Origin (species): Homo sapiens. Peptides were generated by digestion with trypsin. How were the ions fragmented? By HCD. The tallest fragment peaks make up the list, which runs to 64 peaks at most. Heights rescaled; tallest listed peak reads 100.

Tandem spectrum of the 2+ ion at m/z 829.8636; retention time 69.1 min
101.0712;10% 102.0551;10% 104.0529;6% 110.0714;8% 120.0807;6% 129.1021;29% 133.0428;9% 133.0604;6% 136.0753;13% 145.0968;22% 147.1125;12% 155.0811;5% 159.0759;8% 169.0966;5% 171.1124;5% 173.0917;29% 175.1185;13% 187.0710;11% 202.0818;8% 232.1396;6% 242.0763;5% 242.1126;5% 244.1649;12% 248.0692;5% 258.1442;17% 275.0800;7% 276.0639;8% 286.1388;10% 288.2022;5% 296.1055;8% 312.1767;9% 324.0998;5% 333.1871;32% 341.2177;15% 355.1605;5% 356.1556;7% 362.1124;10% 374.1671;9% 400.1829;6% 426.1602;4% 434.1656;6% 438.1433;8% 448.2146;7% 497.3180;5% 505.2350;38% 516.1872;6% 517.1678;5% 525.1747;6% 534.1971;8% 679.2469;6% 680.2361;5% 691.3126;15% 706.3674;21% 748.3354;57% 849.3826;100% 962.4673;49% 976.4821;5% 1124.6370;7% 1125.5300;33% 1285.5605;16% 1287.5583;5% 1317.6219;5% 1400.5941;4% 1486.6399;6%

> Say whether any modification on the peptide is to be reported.
Yes. Modification entry: carbamidomethylation on C5.

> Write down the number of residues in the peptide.
It contains 15 residues.

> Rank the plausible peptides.
TASNC(+57.02)YITGWGDTGR
Confidence in the match: 0.99

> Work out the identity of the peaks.
y8 = 849.3826; y7 = 748.3354; y9 = 962.4673; y5 = 505.2350; y10 = 1125.5300; y3 = 333.1871; b2 = 173.0917; a2 = 145.0968; y11 = 1285.5605; y6 = 691.3126; y1 = 175.1185; imm(Y) = 136.0753; int. SNC(+57.02) = 362.1124; imm(C(cam)) = 133.0428; b4 = 374.1671; int. SN = 202.0818; int. AS = 159.0759; b5 = 534.1971; int. C(+57.02)Y-28 = 296.1055; int. NC(+57.02)Y = 438.1433; int. NC(+57.02) = 275.0800; b4-18 = 356.1556; y4 = 448.2146; y2 = 232.1396; y13 = 1486.6399; int. SNC(+57.02)Y = 525.1747; b5-18 = 516.1872; b6-18 = 679.2469; b3-18 = 242.1126; b5-17 = 517.1678; b2-18 = 155.0811; int. C(+57.02)Y = 324.0998; b6-17 = 680.2361

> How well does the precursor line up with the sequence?
The mass error is -1.7 ppm, as the calculated m/z is 829.8650.

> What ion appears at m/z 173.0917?
The ion b2 accounts for m/z 173.0917: the first 2 residues (TA), charge 1+.

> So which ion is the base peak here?
The peak at m/z 849.3826 comes from y8, that is, the last 8 residues (TGWGDTGR), charge 1+.

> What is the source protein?
Neurotrypsin (PRSS12, P56730), residues 761 to 775.